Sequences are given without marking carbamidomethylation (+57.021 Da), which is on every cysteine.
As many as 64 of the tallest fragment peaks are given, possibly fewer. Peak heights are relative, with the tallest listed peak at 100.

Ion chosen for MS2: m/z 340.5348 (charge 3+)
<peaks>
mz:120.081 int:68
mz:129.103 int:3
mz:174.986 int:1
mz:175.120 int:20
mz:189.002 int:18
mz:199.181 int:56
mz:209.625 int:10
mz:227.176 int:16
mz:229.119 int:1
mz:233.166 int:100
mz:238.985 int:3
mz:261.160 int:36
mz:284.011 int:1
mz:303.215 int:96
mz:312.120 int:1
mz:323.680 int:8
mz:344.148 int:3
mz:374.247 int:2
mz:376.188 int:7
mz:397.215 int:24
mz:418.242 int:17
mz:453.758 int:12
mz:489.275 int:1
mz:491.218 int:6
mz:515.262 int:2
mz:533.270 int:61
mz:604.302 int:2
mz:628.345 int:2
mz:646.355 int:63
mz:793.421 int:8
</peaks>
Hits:
1. ILFLDDKR [high]
Modified residues: none | Monoisotopic mass: 1018.5811 Da | Error: +1.4 ppm | Explained intensity: 95% | Protein's organism: Homo sapiens
Peak annotations:
F immonium	120.081
y1	175.120
a2	199.181
y3++	209.625
b2	227.176
int(LD)	229.119
int(LF-CO)	233.166
int(LF)	261.160
y2	303.215
y5++	323.680
int(LDD)	344.148
b3	374.247
int(FLD)	376.188
y6++	397.215
y3	418.242
y7++	453.758
int(LFLD)	489.275
int(FLDD)	491.218
y4-H2O	515.262
y4	533.270
y5-H2O	628.345
y5	646.355
y6	793.421

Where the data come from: The sample was taken from Homo sapiens. Proteins were subjected to digestion with trypsin. Precursors were fragmented using HCD.